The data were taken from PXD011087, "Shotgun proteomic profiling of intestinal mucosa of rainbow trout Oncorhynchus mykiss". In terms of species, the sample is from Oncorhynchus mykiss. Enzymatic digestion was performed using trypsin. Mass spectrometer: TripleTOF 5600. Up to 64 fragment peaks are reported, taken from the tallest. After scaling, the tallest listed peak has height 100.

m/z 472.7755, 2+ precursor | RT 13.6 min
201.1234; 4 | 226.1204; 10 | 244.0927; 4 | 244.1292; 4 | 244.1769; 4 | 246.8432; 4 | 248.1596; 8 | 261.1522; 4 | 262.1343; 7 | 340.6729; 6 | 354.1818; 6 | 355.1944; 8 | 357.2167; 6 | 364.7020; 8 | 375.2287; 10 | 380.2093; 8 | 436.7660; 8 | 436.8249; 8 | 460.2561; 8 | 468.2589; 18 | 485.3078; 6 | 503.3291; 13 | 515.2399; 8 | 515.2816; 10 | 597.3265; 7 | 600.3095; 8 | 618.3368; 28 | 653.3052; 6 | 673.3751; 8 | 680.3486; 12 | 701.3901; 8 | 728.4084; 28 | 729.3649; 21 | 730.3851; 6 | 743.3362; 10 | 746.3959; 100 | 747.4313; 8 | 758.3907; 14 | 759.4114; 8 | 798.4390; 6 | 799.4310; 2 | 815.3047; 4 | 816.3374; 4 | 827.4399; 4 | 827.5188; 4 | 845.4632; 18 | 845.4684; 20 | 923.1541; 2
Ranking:
- VVQDKIDK (confidence 0.98)
Modified residues: none
Formula: C41H73N11O14
Bonds covered: 6 of 7
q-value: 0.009
Stretches of unproven order: D4-K5
Assigned peaks: {"262.1343": "y2 +DK", "375.2287": "y3 +I", "618.3368": "y5 +DK", "746.3959": "y6 +Q", "845.4684": "y7 +V", "798.4390": "b7", "244.1292": "y2-H2O", "357.2167": "y3-H2O", "485.3078": "y4-H2O", "729.3649": "y6-NH3", "364.7020": "y6-H2O++", "244.0927": "internal QD"}